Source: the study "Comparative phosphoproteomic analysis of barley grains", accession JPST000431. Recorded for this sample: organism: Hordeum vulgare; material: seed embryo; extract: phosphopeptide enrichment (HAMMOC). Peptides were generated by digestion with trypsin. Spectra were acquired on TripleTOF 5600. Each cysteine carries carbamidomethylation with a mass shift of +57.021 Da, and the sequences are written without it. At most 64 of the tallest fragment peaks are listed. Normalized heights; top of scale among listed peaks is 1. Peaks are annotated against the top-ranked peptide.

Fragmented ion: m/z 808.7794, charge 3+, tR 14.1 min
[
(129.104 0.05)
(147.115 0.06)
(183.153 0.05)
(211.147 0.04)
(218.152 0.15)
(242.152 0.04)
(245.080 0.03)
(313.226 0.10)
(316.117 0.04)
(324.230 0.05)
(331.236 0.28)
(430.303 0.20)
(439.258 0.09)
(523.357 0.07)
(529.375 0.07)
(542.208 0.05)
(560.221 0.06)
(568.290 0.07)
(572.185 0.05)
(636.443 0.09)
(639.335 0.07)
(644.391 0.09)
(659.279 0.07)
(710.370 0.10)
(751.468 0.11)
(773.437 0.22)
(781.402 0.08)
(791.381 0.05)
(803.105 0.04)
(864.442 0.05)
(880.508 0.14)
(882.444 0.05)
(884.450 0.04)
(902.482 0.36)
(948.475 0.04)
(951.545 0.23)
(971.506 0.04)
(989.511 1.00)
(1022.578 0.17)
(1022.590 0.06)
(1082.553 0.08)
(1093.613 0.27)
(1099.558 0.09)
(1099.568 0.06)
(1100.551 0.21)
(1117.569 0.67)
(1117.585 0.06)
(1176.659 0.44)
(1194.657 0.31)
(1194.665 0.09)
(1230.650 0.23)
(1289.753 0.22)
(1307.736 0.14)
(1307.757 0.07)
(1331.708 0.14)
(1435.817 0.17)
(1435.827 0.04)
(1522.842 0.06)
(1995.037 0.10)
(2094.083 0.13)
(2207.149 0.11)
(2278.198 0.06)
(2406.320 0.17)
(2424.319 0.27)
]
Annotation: [(147.115, "y1 +K"), (218.152, "y2 +A"), (331.236, "y3 +I"), (430.303, "y4 +V"), (529.375, "y5 +V"), (644.391, "y6 +D"), (773.437, "y7 +E"), (902.482, "y8 +E"), (989.511, "y9 +S"), (1117.569, "y10 +Q"), (1230.650, "y11 +L"), (1331.708, "y12 +T"), (313.226, "b3 +KLA"), (523.357, "b5 +PI"), (636.443, "b6 +L"), (751.468, "b7 +D"), (880.508, "b8 +E"), (951.545, "b9 +A"), (1022.590, "b10 +A"), (1093.613, "b11 +A"), (1194.665, "b12 +T"), (1307.757, "b13 +L"), (1435.817, "b14 +Q"), (1522.842, "b15 +S"), (948.475, "b18++ +EED"), (1995.037, "b19 +V"), (2094.083, "b20 +V"), (2207.149, "b21 +I"), (2278.198, "b22 +A"), (129.104, "y1-H2O"), (971.506, "y9-H2O"), (1099.558, "y10-H2O"), (1100.551, "y10-NH3"), (1176.659, "b12-H2O"), (1289.753, "b13-H2O"), (882.444, "b17-NH3++"), (803.105, "prec-NH3+++"), (2424.319, "prec"), (639.335, "int. PILDEA")]
Proposed peptides:
* KLAPILDEAAATLQSEEDVVIAK - 99%
Modifications: none | Theoretical neutral mass: 2423.3159 Da | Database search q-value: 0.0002 | Measured neutral mass: 2423.316 Da | Order taken from the database: K1-A3, P4-I5